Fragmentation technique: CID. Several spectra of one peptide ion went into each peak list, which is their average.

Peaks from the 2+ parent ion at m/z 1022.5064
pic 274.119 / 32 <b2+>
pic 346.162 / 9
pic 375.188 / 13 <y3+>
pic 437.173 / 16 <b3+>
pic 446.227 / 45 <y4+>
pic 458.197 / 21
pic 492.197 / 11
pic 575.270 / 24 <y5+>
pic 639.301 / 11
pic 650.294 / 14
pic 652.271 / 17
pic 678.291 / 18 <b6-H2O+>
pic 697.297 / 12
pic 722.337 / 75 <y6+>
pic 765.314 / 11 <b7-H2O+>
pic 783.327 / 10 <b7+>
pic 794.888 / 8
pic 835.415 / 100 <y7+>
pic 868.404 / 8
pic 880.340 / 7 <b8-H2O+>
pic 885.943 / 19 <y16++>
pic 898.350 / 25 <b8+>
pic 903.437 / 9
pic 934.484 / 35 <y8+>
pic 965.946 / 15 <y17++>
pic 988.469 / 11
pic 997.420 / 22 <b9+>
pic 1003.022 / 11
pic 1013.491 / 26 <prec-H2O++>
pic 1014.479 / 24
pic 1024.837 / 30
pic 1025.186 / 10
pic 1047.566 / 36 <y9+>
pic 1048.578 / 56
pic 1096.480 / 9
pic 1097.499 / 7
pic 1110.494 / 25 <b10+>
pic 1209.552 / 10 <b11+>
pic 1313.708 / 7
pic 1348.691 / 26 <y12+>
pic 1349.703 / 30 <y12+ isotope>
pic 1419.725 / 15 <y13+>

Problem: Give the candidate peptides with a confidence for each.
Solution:
1) LC(cam)YTSASDVLVLFEAAER [secure, 99%]

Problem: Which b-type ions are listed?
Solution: b2, b3, b7, b8, b9, b10 and b11.

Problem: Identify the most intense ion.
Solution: The identity of the m/z 835.415 peak is y7+: the last 7 residues (LFEAAER), charge 1+.